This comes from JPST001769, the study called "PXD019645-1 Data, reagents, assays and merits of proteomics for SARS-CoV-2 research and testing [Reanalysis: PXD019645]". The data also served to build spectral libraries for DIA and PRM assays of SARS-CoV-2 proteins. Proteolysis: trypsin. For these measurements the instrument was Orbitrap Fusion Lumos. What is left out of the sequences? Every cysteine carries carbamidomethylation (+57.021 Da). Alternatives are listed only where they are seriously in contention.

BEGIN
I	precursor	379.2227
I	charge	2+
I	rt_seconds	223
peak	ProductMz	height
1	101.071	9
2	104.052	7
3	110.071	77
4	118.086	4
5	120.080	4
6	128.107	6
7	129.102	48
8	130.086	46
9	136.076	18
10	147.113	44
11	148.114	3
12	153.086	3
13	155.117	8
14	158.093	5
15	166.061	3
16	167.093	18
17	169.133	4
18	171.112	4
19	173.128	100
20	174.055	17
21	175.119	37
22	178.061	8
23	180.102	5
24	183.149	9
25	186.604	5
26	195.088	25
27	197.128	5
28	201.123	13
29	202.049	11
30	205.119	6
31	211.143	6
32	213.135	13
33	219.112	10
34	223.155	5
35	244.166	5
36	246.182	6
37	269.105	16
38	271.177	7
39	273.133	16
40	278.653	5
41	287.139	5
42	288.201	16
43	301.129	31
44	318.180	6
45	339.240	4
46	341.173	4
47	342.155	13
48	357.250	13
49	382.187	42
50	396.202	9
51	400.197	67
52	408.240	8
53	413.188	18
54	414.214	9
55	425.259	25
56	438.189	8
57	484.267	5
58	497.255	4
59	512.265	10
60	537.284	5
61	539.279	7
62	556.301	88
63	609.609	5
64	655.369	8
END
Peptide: GHFAVVK
Posterior probability: 0.95
Formula: C36H56N10O8
Cleavages seen: 5 of 6
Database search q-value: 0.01
Measured neutral mass: 756.431 Da
What each peak is:
147.113	y1+
246.182	y2+
195.088	b2+
342.155	b3+
413.188	b4+
512.265	b5+
129.102	y1-H2O+
130.086	y1-NH3+
167.093	a2+
484.267	a5+
318.180	int. FAV
110.071	imm H
120.080	imm F
148.114	y1+ isotope